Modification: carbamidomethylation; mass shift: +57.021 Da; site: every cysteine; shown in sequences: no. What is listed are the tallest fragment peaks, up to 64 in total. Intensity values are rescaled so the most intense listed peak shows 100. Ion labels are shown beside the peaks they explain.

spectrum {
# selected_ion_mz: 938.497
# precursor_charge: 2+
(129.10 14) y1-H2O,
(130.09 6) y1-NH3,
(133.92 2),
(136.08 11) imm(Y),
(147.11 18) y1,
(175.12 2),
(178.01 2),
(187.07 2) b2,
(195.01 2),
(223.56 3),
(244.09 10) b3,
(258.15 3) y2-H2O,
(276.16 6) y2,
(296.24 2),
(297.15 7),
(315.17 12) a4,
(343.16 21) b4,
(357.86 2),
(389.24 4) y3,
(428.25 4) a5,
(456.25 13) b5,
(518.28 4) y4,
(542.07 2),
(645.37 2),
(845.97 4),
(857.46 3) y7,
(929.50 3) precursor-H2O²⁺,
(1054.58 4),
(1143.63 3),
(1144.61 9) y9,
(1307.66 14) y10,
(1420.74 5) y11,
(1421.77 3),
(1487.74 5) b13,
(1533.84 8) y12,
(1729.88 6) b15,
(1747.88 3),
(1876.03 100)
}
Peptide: ADGVILYMRPLEELEK, probability 99%
Elemental formula: C84H138N20O26S; Monoisotopic mass: 1874.9812 Da; Share of listed intensity explained: 56%; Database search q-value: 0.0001; Source protein: Luciferase-like monooxygenase family protein (mer, A0A060HGF9); Residues: 174-189; Precursor neutral mass: 1874.979 Da; Stretches of unproven order: A1-D2, M8-R9, P10-E12

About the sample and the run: Species: Nitrososphaera viennensis EN76. Sample details: strain: EN76; material: cells; treatment: copper limitation (TETA chelator); time: 13 days; extract: TRIzol protein extract. Proteolytic enzyme: trypsin. Mass spectrometer used: Q Exactive Plus. Fragment peaks have been charge-reduced to 1+ wherever their charge could be determined.